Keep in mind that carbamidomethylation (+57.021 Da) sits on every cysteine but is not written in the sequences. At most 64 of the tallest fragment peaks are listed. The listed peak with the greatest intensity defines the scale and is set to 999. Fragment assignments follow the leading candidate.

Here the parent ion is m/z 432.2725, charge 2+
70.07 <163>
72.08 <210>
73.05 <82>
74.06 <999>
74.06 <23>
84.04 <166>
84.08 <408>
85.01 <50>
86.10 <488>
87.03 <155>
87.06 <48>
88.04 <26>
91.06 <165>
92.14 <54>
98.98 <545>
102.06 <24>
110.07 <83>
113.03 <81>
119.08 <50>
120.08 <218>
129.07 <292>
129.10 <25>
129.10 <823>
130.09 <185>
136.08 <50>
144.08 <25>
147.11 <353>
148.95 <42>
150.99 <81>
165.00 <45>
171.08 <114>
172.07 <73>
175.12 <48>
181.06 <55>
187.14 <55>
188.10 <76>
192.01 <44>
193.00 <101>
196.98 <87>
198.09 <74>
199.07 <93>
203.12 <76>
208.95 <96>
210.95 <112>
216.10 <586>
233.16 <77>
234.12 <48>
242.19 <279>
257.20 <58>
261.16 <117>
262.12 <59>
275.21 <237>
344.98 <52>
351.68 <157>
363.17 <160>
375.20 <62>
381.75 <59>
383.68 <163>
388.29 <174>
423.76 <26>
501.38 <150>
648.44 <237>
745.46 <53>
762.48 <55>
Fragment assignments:
147.11 → y1
275.21 → y2
388.29 → y3
501.38 → y4
648.44 → y5
762.48 → y6
381.75 → y6 2+
216.10 → b2
363.17 → b3
129.10 → y1-H2O
130.09 → y1-NH3
257.20 → y2-H2O
745.46 → y6-NH3
198.09 → b2-H2O
199.07 → b2-NH3
74.06 → a1
188.10 → a2
423.76 → parent-NH3 2+
233.16 → int. FI-CO
234.12 → int. NF-CO
242.19 → int. LK
261.16 → int. FI
262.12 → int. NF
375.20 → int. NFI
84.08 → immonium K-NH3
86.10 → immonium L/I
87.06 → immonium N
120.08 → immonium F
Peptide: TNFILKK, 0.99
Formula: C41H70N10O10
Calculated mass: 862.5276 Da
Intensity explained: 63%
Precursor neutral mass: 862.530 Da
Residues the ladder does not order: none

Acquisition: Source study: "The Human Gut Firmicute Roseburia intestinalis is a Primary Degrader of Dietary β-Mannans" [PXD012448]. In terms of species, the sample is from Roseburia intestinalis L1-82. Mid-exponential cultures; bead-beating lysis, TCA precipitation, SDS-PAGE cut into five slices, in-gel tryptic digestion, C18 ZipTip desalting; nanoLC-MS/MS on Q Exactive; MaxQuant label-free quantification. Sample conditions: strain: L1-82; genome: PRJNA30005; medium: YCFA with 0.5% acetylated galactoglucomannan; time: mid-exponential phase. The proteins underwent trypsin digestion. For these measurements the instrument was Q Exactive and fragmentation was done by HCD.